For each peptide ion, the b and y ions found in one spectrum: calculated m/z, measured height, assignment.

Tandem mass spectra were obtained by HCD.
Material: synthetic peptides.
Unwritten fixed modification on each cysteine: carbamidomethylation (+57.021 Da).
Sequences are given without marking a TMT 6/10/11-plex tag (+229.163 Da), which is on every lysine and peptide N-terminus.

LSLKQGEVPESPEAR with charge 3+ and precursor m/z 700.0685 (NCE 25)
246.156 100 y2; 343.254 13 b1; 393.193 5 y7++; 430.286 4 b2; 450.818 13 b4++
472.251 4 y4; 514.847 14 b5++; 543.370 12 b3; 559.283 37 y5; 607.879 59 b7++
657.413 95 b8++; 705.940 3 b9++; 770.461 58 b10++; 778.418 4 y12++; 785.379 50 y7
813.977 21 b11++; 834.960 4 y13++; 878.476 19 y14++; 884.447 15 y8; 927.025 83 b13++
962.543 14 b14++; 1013.490 3 y9; 1070.511 8 y10; 1198.570 4 y11; 1313.819 6 b8

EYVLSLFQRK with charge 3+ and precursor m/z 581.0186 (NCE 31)
266.692 4 y2++; 330.721 11 y3++; 359.213 57 b1; 376.276 68 y1; 404.256 7 y4++
460.798 11 y5++; 504.314 14 y6++; 522.276 36 b2; 560.856 25 y7++; 610.390 29 y8++
621.345 71 b3; 660.435 4 y3; 683.390 29 b9++; 691.922 86 y9++; 734.429 50 b4
821.461 100 b5; 920.588 7 y5; 934.545 50 b6; 1007.620 14 y6; 1081.613 21 b7
1120.704 11 y7

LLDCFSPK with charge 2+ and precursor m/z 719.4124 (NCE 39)
343.254 71 b1; 354.218 1 y4++; 376.276 28 y1; 456.338 29 b2; 473.328 100 y2
560.361 33 y3; 571.365 77 b3; 707.429 15 y4; 731.396 21 b4; 867.460 36 y5
878.464 16 b5; 965.496 23 b6; 982.487 15 y6; 1095.571 17 y7

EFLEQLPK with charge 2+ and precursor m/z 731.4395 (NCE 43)
359.213 59 b1; 376.276 21 y1; 473.328 100 y2; 506.281 40 b2; 586.413 9 y3
619.365 22 b3; 714.471 3 y4; 748.408 33 b4; 843.514 3 y5; 876.466 31 b5
956.598 1 y6; 989.551 6 b6; 1103.666 1 y7